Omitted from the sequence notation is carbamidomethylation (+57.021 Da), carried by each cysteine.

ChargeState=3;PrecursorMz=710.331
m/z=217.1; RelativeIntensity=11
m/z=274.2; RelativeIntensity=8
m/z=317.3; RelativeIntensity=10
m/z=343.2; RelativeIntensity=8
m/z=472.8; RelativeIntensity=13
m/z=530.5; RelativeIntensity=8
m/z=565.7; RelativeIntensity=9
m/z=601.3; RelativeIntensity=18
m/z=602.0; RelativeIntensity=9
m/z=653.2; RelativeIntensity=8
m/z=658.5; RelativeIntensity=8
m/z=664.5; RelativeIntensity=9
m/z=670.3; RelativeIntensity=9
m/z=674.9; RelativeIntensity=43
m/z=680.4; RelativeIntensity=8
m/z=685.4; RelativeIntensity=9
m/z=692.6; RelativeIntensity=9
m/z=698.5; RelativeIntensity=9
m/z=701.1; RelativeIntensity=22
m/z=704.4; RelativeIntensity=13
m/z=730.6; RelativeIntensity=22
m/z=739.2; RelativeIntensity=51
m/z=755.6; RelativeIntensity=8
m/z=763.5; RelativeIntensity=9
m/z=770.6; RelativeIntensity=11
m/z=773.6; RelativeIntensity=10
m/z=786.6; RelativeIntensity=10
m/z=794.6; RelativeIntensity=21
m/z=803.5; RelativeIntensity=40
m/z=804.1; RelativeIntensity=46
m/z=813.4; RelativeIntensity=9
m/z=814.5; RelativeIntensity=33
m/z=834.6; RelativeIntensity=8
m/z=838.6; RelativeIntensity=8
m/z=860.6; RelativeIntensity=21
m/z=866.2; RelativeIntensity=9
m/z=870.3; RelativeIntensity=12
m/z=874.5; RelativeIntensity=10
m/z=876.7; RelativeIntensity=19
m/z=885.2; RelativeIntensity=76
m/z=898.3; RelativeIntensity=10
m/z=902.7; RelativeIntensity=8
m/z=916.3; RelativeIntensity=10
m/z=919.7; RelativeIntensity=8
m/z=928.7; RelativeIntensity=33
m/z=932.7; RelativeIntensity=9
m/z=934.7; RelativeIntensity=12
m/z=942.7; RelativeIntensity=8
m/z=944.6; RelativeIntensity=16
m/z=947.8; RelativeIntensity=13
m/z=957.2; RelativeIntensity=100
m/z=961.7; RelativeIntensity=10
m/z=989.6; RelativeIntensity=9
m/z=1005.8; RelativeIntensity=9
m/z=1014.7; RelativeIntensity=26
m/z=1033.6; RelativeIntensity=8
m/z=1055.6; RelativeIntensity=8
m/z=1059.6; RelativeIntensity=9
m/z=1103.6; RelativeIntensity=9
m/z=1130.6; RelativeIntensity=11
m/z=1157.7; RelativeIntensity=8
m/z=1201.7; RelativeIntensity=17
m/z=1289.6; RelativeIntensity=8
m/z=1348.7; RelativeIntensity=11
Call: TDGSYEQFAADERAVGDAVK
Match confidence: 99%
Elemental formula: C90H137N25O35; Calculated mass: 2127.9709 Da; Bond coverage: 13 of 19; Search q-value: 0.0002; Residues whose order the peaks leave open: E12-D17, V19-K20
Ions assigned: 217.1 = b2, 274.2 = b3, 317.3 = y3, 343.2 = b4-H2O, 472.8 = y9(2+), 530.5 = y10(2+), 565.7 = y11(2+), 601.3 = y12(2+), 653.2 = b6, 674.9 = y13(2+), 704.4 = parent-H2O(3+), 739.2 = y14(2+), 794.6 = y15-H2O(2+), 803.5 = y15(2+), 885.2 = y16(2+), 919.7 = y17-H2O(2+), 928.7 = y17(2+), 942.7 = b18(2+), 944.6 = y9, 957.2 = y18(2+), 1014.7 = y19(2+), 1059.6 = y10, 1130.6 = y11, 1201.7 = y12, 1348.7 = y13

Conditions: The proteins underwent trypsin digestion. The instrument used was Orbitrap Fusion Lumos. The fragment scans are low resolution (about ±0.5 m/z).